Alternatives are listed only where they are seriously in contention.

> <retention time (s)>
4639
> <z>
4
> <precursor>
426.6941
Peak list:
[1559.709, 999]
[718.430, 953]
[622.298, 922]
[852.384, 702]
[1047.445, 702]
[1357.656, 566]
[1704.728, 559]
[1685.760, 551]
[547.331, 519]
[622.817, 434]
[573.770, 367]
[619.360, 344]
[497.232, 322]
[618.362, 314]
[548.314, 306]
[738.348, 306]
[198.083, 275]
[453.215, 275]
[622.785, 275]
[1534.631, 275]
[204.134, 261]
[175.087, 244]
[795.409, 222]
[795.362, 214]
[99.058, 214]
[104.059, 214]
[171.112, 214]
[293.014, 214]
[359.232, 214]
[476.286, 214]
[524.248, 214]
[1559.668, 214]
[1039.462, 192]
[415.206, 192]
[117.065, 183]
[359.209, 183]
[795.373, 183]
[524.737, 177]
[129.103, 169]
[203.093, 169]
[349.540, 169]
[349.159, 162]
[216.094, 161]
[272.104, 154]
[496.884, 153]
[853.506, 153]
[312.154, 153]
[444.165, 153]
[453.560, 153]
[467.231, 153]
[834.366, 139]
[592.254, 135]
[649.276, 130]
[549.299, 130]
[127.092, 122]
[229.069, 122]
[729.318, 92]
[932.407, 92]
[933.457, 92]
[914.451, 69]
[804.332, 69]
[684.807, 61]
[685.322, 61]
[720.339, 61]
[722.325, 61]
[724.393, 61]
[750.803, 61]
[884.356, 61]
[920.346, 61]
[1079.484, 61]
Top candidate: GSAMNPVDH(+57.02)PHGGGEGK
How sure: 45%
Close rivals: GSAMNPVDHPH(+57.02)GGGEGK (15%); GSAMNPVD(+57.02)HPHGGGEGK (10%)
Observed mass: 1702.747 Da
Peak annotations (first sequence):
a_2: 117.065
y_1-H2O: 129.103
b_3-H2O: 198.083
y_2: 204.134
b_3: 216.094
y_7-H2O^2+: 312.154
PHGG internal: 349.159
y_12^3+: 415.206
y_13^3+: 453.215
y_14^3+: 496.884
y_11^2+: 573.770
b_11-NH3^2+: 592.254
y_12^2+: 622.298
b_13-NH3^2+: 649.276
y_8-H2O: 720.339
y_8: 738.348
b_15^2+: 750.803
prec^2+: 852.384
y_10: 1047.445
y_15: 1559.709

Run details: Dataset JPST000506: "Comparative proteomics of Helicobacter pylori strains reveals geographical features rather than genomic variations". Recorded for this sample: organism: Helicobacter pylori. The sample was digested using trypsin.